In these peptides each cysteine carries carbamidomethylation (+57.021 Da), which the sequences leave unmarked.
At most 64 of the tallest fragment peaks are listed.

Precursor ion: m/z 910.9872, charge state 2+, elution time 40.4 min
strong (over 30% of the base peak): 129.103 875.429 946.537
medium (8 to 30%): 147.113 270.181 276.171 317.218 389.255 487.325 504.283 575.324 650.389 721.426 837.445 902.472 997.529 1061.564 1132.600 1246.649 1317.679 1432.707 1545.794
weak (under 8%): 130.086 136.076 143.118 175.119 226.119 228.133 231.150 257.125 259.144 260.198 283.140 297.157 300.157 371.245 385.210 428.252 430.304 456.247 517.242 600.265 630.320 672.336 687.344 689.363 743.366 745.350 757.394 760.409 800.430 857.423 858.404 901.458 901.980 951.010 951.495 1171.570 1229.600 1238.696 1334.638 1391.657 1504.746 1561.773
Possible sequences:
#1 FKLDANADPQAYGIGIK 99%
Mods: none
Molecular formula: C83H129N21O25
Calculated mass: 1819.9468 Da
Mass error: +7.1 ppm
Bond coverage: 15 of 16
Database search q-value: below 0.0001
Measured neutral mass: 1819.960 Da
Order taken from the database: P9-Q10
Annotated peaks: 129.103 y1-H2O | 130.086 y1-NH3 | 136.076 immonium Y | 147.113 y1 | 226.119 int PQ | 228.133 int GIG | 257.125 int ANA | 259.144 b2-NH3 | 260.198 y2 | 276.171 b2 | 297.157 int PQA | 300.157 int LDA | 317.218 y3 | 371.245 b3-H2O | 389.255 b3 | 428.252 int KLDA | 430.304 y4 | 487.325 y5 | 504.283 b4 | 517.242 int PQAYG | 575.324 b5 | 650.389 y6 | 672.336 b6-NH3 | 689.363 b6 | 721.426 y7 | 743.366 b7-NH3 | 837.445 y16²⁺ | 857.423 b8-H2O | 858.404 b8-NH3 | 875.429 b8 | 901.980 prec-H2O²⁺ | 902.472 prec-NH3²⁺ | 946.537 y9 | 1061.564 y10 | 1132.600 y11 | 1171.570 b11 | 1246.649 y12 | 1317.679 y13 | 1334.638 b12 | 1391.657 b13 | 1432.707 y14 | 1504.746 b14 | 1545.794 y15 | 1561.773 b15

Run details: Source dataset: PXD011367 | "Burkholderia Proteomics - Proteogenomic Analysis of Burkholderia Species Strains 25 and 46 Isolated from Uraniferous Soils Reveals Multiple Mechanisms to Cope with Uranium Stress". This sample is of Burkholderia sp. H5.7(2011) origin. Proteolysis was carried out with trypsin. Note that the instrument was Q Exactive.